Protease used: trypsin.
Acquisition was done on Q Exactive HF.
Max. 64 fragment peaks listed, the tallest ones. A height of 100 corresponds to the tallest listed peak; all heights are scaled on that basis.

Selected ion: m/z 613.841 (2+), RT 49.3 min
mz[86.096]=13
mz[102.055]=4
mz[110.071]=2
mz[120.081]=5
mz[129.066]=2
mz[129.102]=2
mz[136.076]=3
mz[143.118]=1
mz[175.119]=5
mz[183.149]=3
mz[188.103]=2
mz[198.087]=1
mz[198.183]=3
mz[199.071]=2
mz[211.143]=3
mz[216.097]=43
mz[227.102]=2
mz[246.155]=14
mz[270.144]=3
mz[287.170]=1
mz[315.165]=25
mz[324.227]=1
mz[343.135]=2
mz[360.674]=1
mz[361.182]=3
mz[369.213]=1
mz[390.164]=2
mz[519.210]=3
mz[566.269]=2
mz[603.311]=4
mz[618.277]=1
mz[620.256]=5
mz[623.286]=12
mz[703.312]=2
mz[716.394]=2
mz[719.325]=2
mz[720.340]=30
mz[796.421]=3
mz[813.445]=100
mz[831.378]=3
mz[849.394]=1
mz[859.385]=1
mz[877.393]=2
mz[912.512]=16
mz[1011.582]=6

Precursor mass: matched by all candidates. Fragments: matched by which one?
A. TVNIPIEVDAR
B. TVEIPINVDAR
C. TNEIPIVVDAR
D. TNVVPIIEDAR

The answer is TNVVPIIEDAR, option D. Matched b and y ions per candidate: 5 for A, 3 for B, 5 for C and 10 for D.

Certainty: secure
Peak labels: y(1) = 175.12, y(2) = 246.16, y(3) = 361.18, y(5) = 603.31, y(6) = 716.39, y(7) = 813.45, y(8) = 912.51, y(9) = 1011.58, b(2) = 216.10, b(3) = 315.17, y(7)-NH3 = 796.42, b(2)-H2O = 198.09, b(2)-NH3 = 199.07, a(2) = 188.10, a(3) = 287.17, PI-CO internal = 183.15, PI internal = 211.14, PII internal = 324.23, Imm-L/I = 86.10, Imm-E = 102.06
Another precursor seems to contribute: TPEYEVTGLEPGNNYR, 3+, precursor 613.62. Ions: y(4) = 566.27, b(5) = 620.26, y(5) = 623.29, b(6) = 719.33, y(6) = 720.34, b(8) = 877.39